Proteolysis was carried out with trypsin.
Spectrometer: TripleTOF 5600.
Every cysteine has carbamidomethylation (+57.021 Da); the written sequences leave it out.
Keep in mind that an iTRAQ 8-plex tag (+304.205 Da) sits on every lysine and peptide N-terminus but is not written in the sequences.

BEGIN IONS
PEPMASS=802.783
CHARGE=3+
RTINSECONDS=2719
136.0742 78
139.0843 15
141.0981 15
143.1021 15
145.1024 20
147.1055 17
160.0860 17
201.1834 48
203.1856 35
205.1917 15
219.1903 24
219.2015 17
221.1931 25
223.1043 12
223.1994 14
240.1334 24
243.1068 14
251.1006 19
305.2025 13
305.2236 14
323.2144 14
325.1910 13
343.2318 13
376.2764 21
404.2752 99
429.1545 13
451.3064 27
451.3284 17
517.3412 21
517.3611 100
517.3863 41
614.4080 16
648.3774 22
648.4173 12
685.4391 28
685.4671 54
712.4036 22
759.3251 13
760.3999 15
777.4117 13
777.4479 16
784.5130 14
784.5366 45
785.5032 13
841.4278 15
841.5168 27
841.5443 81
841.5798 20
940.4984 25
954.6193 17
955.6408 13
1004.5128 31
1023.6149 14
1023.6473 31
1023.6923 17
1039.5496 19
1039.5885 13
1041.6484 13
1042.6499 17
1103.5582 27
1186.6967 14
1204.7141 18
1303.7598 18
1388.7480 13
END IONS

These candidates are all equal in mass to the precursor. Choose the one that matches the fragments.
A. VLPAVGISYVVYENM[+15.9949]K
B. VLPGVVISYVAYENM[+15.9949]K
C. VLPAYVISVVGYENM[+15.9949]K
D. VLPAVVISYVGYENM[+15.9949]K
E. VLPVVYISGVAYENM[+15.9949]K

Candidate A. b and y ions matched to peaks: 12 for A, 6 for B, 7 for C, 8 for D and 6 for E.

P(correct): 99%
Identified fragments: y1 451.31 | y3 712.40 | y4 841.43 | y5 1004.51 | y6 1103.56 | b1 404.28 | b2 517.36 | b3 614.41 | b4 685.44 | b5 784.51 | b6 841.54 | b7 954.62 | b8 1041.65 | b9 1204.71 | b10 1303.76 | y5-CH4SO 940.50 | b8-H2O 1023.65 | b9-H2O 1186.70 | a1 376.28 | int. SY-CO 223.10 | int. SY 251.10 | immonium Y 136.07